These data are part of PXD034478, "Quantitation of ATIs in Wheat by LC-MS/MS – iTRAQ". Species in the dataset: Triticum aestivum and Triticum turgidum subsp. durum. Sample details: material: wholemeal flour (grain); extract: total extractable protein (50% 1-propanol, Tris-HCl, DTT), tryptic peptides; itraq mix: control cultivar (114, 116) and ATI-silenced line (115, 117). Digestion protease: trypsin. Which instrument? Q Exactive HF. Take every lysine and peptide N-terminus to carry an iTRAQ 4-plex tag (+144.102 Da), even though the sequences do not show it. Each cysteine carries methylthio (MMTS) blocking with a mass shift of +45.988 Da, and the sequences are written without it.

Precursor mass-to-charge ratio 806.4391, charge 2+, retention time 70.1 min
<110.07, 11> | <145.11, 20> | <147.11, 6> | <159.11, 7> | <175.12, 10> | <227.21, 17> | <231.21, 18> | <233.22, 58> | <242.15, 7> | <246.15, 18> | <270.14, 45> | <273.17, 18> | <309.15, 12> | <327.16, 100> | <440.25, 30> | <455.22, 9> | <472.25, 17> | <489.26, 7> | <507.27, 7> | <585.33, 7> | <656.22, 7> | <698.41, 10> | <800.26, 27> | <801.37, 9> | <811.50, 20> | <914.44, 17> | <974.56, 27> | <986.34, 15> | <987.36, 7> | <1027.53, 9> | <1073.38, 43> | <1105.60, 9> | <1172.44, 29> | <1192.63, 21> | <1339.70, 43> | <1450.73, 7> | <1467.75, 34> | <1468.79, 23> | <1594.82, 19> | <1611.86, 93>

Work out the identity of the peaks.
| m/z | ion |
|---|---|
| 145.11 | intact tag |
| 175.12 | y1 |
| 246.15 | y2 |
| 273.17 | b1 |
| 455.22 | y4-17 |
| 472.25 | y4 |
| 489.26 | b3-18 |
| 507.27 | b3 |
| 585.33 | y5 |
| 698.41 | y6 |
| 801.37 | b5 |
| 811.50 | y7 |
| 914.44 | b6 |
| 974.56 | y8 |
| 1027.53 | b7 |
| 1105.60 | y9 |
| 1192.63 | y10 |
| 1339.70 | y11 |
| 1611.86 | prec |

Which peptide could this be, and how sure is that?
{"QFSMYILLPEAR": 0.95}

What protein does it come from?
Serpin domain-containing protein (TRITD_5Av1G213320, A0A9R0WSU7, Triticum turgidum), residues 257 to 268; the same sequence is also encoded elsewhere (other genes: 2).

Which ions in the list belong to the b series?
b1, b3, b5, b6 and b7.

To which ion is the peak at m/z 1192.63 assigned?
At m/z 1192.63 the ion is y10, which denotes the last 10 residues (SMYILLPEAR), charge 1+.

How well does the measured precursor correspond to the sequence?
The m/z calculates to 806.4379, so the error is +1.5 ppm.